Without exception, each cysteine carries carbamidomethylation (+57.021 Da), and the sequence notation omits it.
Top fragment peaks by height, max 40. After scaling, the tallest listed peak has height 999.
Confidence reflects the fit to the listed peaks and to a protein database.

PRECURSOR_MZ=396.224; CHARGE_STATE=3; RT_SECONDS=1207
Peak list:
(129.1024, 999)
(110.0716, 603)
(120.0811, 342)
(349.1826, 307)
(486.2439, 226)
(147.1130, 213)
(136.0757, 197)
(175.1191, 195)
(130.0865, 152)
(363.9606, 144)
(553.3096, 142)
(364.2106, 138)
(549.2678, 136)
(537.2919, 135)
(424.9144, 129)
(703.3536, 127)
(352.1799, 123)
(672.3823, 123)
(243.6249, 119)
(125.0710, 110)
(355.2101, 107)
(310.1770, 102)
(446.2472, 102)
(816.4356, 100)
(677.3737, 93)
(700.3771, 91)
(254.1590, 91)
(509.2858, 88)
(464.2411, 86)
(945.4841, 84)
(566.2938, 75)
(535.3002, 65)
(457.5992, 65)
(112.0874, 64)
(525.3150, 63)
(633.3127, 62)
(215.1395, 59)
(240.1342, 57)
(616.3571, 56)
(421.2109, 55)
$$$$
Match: IKELHQQYK (confidence 0.99)
Modified residues: none | Intensity explained: 51% | Bonds covered: 7 of 8 | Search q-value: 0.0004 | Protein: Lysine-specific histone demethylase 1A (KDM1A, O60341) | Position in protein: 455-463 | Species: Homo sapiens
Fragment assignments:
- Imm-H, 110.0716
- y(1)-H2O+, 129.1024
- y(1)-NH3+, 130.0865
- Imm-Y, 136.0757
- y(1)+, 147.1130
- y(2)+, 310.1770
- y(5)++, 352.1799
- y(3)-NH3+, 421.2109
- y(7)-H2O++, 464.2411
- y(8)++, 537.2919
- y(4)-NH3+, 549.2678
- y(4)+, 566.2938
- y(5)+, 703.3536
- y(6)+, 816.4356
- y(7)+, 945.4841

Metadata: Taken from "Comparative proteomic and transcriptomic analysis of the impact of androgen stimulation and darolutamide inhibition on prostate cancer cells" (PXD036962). Sample species: Homo sapiens. Experimental condition: strain: VCaP; material: prostate cancer cell line. The digestion used trypsin. Acquisition: HCD on Q Exactive Plus.